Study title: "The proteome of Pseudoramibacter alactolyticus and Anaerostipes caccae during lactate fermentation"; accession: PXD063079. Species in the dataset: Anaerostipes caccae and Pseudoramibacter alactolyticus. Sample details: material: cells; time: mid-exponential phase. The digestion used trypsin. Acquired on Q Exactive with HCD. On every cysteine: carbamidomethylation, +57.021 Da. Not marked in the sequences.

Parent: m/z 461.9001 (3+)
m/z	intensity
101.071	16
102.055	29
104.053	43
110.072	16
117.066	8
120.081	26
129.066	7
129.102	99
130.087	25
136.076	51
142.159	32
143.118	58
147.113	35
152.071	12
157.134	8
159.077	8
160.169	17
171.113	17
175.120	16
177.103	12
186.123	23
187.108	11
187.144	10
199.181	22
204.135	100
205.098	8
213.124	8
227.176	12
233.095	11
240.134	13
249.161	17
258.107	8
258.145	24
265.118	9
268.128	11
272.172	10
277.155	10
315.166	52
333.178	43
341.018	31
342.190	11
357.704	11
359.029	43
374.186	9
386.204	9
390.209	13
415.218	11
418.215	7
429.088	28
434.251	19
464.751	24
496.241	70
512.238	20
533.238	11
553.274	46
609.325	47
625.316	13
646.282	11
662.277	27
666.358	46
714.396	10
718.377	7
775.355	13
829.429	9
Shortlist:
1. M[+15.9949]EKQELLYEGK [very strong]
Mods: oxidation on M1
Elemental formula: C60H98N14O21S
Precursor error: +2.4 ppm
Share of listed intensity explained: 47%
Bonds covered: 7 of 10
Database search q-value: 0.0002
Protein: Phosphoribosylaminoimidazole-succinocarboxamide synthase (purC, B0MBN9)
Measured neutral mass: 1382.678 Da
Residues the ladder does not order: M1-Q4
What each peak is:
* 101.071 = imm(Q)
* 102.055 = imm(E)
* 104.053 = imm(M)
* 129.102 = y1-H2O+
* 130.087 = y1-NH3+
* 136.076 = imm(Y)
* 147.113 = y1+
* 186.123 = y2-H2O+
* 187.108 = y2-NH3+
* 204.135 = y2+
* 315.166 = y3-H2O+
* 333.178 = y3+
* 386.204 = int. EKQ
* 496.241 = y4+
* 533.238 = b4+
* 609.325 = y5+
* 662.277 = b5+